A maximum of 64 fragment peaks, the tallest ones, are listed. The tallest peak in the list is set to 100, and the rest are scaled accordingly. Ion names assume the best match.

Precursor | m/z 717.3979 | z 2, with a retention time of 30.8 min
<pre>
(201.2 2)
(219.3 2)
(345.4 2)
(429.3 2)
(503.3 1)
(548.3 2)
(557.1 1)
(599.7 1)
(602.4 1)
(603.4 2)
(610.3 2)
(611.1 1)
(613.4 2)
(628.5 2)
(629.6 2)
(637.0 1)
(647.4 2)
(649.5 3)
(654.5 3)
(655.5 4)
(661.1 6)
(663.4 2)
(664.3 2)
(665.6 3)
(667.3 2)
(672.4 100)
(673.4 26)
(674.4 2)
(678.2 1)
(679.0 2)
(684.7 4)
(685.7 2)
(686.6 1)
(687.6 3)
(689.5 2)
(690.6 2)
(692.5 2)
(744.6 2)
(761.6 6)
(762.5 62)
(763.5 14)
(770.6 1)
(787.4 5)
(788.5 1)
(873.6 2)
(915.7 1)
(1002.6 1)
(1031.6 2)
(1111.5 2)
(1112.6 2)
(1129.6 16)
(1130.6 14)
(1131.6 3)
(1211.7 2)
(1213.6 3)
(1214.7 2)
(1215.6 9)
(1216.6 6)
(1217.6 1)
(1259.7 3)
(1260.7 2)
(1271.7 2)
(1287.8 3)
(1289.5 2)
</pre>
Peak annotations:
y6: 672.4
y7: 787.4
y9^2: 661.1
b3: 647.4
b4: 762.5
b7: 1031.6
b9: 1259.7
y6-H2O: 654.5
y6-NH3: 655.5
b4-H2O: 744.6
y6 M+1: 673.4
b4 M+1: 763.5
y7 M+1: 788.5
b9 M+1: 1260.7
Proposed peptide: (ac)-ATK(itraq8)DPTAVER
Certainty: 99%
PTMs: acetylation on the N-terminus and an iTRAQ 8-plex tag on K3
Elemental formula: C54[13C]7H104N17[15N]O21
Precursor error: -1.1 ppm
Backbone bonds with an ion: 5 of 9
From protein: RUN and FYVE domain containing 2 (Rufy2, A0A0G2K4D6)
Residues: 133-142

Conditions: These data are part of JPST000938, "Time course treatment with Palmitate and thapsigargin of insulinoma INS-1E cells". Source species: Rattus rattus. Sample conditions: material: INS-1E insulinoma cells; strain: INS-1E. Digestion: trypsin. Instrument: LTQ Orbitrap Velos; fragmentation: CID. Fragment masses are of low resolution, good to about 0.5 m/z.